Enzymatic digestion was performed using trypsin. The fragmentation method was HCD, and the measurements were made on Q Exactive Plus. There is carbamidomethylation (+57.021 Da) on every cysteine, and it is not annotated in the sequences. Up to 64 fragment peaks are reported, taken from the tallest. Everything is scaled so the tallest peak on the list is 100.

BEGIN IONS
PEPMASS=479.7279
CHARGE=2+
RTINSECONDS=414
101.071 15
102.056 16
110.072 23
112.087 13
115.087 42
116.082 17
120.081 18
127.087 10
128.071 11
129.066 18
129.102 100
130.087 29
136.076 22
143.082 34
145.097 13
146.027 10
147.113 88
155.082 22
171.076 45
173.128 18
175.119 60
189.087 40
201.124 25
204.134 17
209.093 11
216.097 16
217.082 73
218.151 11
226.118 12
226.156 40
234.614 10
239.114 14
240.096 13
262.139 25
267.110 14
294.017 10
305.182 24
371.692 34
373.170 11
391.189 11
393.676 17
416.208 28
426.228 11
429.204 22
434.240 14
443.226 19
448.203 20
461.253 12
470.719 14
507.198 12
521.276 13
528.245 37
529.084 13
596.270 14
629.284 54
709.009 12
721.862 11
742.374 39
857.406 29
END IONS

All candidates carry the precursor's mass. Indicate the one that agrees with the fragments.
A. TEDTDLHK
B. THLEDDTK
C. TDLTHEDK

TDLTHEDK, choice C.

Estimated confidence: 99%
Annotation: E immonium (102.056), H immonium (110.072), y1-H2O+ (129.102), y1-NH3+ (130.087), y1+ (147.113), a2+ (189.087), b2+ (217.082), y2+ (262.139), y6++ (371.692), y3-H2O+ (373.170), y3+ (391.189), y7++ (429.204), precursor-H2O++ (470.719), y4+ (528.245), y5+ (629.284), y6+ (742.374), y7+ (857.406)